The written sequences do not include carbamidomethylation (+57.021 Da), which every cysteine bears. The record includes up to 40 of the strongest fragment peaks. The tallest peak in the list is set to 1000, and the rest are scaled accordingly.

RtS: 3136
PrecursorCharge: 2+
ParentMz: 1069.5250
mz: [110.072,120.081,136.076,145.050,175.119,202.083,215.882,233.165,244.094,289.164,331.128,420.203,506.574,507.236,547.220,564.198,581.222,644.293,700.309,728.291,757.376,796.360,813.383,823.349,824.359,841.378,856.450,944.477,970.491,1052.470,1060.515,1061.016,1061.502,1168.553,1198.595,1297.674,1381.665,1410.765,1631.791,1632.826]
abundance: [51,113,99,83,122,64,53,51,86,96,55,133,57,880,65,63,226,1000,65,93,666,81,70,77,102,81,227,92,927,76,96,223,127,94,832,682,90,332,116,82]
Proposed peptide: YSSNEFIVEVNVLHSMNR
Reliability: 0.99
Close rivals: nothing close
Elemental formula: C93H144N26O30S; Intensity explained: 91%; Bonds covered: 13 of 17; Source protein: Calsyntenin-3 (CLSTN3, Q9BQT9); Location: 789-806; Species: Homo sapiens; Measured neutral mass: 2137.035 Da; Order not fixed by the main ion series: Y1-S2, S3-E5, E9-V10
Assignments: 644.293 y5, 970.491 y8, 507.236 y4, 1198.595 y10, 1297.674 y11, 757.376 y6, 1410.765 y12, 856.450 y7, 581.222 b5, 1061.016 prec-NH3 2+, 420.203 y3, 175.119 y1, 1631.791 b14, 120.081 immonium F, 824.359 b7-NH3, 136.076 immonium Y, 1060.515 prec-H2O 2+, 289.164 y2, 1168.553 b10, 728.291 b6, 944.477 y16 2+, 1381.665 b12, 244.094 NE internal, 841.378 b7, 1052.470 b9-NH3, 813.383 a7, 202.083 SN internal, 564.198 b5-NH3, 331.128 SNE internal, 110.072 immonium H

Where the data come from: The analysed material came from Homo sapiens. The proteins were cleaved with trypsin. MS2 fragmentation method: HCD.